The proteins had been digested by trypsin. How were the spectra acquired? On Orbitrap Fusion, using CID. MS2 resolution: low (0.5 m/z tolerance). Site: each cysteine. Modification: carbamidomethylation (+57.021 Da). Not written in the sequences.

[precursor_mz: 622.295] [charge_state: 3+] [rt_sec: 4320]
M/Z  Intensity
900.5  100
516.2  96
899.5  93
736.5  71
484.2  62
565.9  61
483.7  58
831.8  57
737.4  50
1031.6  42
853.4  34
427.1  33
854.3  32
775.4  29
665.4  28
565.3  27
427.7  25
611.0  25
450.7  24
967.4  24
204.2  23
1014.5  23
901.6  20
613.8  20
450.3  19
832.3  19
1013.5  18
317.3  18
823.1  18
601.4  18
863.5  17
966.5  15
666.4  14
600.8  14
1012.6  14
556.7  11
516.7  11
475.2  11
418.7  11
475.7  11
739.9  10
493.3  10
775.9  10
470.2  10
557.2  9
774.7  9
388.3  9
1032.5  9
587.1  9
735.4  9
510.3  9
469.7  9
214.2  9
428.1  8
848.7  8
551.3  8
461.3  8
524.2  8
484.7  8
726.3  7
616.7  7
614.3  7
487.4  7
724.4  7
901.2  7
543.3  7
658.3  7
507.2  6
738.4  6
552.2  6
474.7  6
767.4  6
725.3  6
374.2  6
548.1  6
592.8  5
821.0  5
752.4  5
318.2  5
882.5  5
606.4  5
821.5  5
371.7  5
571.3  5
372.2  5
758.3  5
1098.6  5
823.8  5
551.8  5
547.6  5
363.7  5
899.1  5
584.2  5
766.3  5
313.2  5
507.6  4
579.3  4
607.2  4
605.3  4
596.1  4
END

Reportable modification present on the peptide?
No, there is none to report.

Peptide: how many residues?
17 amino acid residues.

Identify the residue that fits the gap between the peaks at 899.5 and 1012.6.
The gap comes to 113.1. The residue that fits is leucine or isoleucine (L/I), residue mass 113.1.

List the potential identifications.
#1 DHGDVSNQLYANYAIGK (confident)

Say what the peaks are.
204.2 is y2 | 317.3 is y3 | 388.3 is y4 | 427.1 is b8++ | 450.3 is y8++ | 483.7 is b9++ | 524.2 is b5 | 551.3 is y5 | 565.3 is b10++ | 600.8 is b11++ | 665.4 is y6 | 666.4 is y6 13C | 736.5 is y7 | 774.7 is b14++ | 831.8 is b15++ | 853.4 is b8 | 899.5 is y8 | 966.5 is b9 | 1012.6 is y9